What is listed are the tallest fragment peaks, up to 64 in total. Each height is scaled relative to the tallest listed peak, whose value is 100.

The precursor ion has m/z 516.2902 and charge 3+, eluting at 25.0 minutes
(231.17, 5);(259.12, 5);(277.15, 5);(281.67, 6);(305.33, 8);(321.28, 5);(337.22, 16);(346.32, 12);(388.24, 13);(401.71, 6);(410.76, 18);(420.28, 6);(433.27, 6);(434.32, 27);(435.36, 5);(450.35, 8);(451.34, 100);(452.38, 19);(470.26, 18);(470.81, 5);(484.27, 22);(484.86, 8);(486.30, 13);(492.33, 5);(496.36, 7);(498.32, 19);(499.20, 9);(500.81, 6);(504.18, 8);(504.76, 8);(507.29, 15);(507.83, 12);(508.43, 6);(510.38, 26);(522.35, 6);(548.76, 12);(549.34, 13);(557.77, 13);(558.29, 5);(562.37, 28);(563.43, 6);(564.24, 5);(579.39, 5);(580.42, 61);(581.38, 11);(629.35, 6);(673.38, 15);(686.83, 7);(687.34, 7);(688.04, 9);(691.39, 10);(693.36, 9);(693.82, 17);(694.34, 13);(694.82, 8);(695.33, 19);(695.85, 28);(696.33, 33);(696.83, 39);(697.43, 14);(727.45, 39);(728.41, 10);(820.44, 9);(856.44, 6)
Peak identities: b3 2+ at 346.32, b4 2+ at 410.76, y1-H2O at 433.27, y1-NH3 at 434.32, y1-NH3 13C at 435.36, y1 at 451.34, y1 13C at 452.38, b5 2+ or y5-H2O 2+ at 484.27, precursor-H2O 3+ at 510.38, b6 2+ at 548.76, b2 at 562.37, y2 at 580.42, y2 13C at 581.38, b3-H2O at 673.38, b3 at 691.39, y3 at 727.45, y3 13C at 728.41, b4 at 820.44, y4 at 856.44
Sequence: EK[TMTpro]EEFEK[TMTpro] (0.60) / [TMTpro]-SSVLEM[Oxidation]EK[TMTpro] (0.20) / [TMTpro]-DLASFEEK[TMTpro] (0.10)
The evidence is split between these peptides.
Measured neutral mass: 1545.849 Da

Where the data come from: The sample comes from Homo sapiens. Proteolytic enzyme: trypsin. These are CID spectra. Fragment m/z values are accurate only to about 0.5.